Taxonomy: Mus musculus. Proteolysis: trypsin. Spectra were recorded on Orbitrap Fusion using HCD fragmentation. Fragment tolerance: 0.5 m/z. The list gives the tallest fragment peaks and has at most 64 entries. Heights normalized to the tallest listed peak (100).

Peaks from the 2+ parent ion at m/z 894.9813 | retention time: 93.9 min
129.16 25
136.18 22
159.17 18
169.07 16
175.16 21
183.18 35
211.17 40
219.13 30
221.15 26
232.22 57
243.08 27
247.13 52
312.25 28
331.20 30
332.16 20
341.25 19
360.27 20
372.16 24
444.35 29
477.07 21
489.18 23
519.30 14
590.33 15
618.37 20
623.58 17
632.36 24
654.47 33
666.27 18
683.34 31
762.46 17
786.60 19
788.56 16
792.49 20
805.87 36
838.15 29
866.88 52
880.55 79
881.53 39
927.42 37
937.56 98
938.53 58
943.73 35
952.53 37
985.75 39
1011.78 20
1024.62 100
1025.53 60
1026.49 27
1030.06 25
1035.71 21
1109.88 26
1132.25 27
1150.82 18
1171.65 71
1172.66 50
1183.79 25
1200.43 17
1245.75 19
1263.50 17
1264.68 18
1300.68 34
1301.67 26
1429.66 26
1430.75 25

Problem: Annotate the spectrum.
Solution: 175.16 [y1 +R] | 232.22 [y2 +G] | 331.20 [y3 +V] | 444.35 [y4 +L] | 654.47 [y6 +PI] | 880.55 [y8 +PE] | 937.56 [y9 +G] | 1024.62 [y10 +S] | 1171.65 [y11 +F] | 1300.68 [y12 +E] | 1429.66 [y13 +E] | 247.13 [b2 +FV] | 360.27 [b3 +L] | 489.18 [b4 +E] | 618.37 [b5 +E] | 219.13 [a2] | 590.33 [a5] | 881.53 [y8 13C] | 938.53 [y9 13C] | 1025.53 [y10 13C] | 1172.66 [y11 13C] | 1301.67 [y12 13C] | 1430.75 [y13 13C]

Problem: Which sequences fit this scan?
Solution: FVLEEFSGPEPILVGR - confident

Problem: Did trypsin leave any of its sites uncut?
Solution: It has none.

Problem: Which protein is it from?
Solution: Cadherin-8 (Cdh8, P97291), residues 69 to 84; it is shared, with other genes numbering 1.